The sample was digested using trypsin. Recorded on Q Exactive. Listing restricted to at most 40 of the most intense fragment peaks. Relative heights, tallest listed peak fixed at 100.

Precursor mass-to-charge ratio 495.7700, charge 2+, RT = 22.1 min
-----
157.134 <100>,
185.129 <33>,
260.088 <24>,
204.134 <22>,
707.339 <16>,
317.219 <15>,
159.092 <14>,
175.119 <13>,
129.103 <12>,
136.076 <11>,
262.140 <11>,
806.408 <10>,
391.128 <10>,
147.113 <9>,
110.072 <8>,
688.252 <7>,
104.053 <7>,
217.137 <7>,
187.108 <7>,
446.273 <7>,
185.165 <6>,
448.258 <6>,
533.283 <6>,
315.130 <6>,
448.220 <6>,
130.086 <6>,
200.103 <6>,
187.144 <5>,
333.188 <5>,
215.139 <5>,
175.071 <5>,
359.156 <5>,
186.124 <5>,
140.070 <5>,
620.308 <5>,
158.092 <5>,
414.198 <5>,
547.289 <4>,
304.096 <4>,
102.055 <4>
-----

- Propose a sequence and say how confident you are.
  {"AIVSGDMLGK": "99%"}

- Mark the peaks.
  147.113: y1, 204.134: y2, 317.219: y3, 448.258: y4, 620.308: y6, 707.339: y7, 806.408: y8, 185.129: b2, 129.103: y1-H2O, 130.086: y1-NH3, 186.124: y2-H2O, 187.108: y2-NH3, 157.134: a2, 260.088: internal SGD, 304.096: internal GDM, 359.156: internal VSGD, 391.128: internal SGDM, 104.053: M immonium

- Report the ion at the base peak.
  What appears at m/z 157.134 is a2, namely the first 2 residues (AI), charge 1+, minus CO.

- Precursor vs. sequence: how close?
  The computed m/z is 495.7681; the error is therefore +3.9 ppm.

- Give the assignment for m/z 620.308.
  The peak at m/z 620.308 is the ion y6, which here means the last 6 residues (GDMLGK), charge 1+.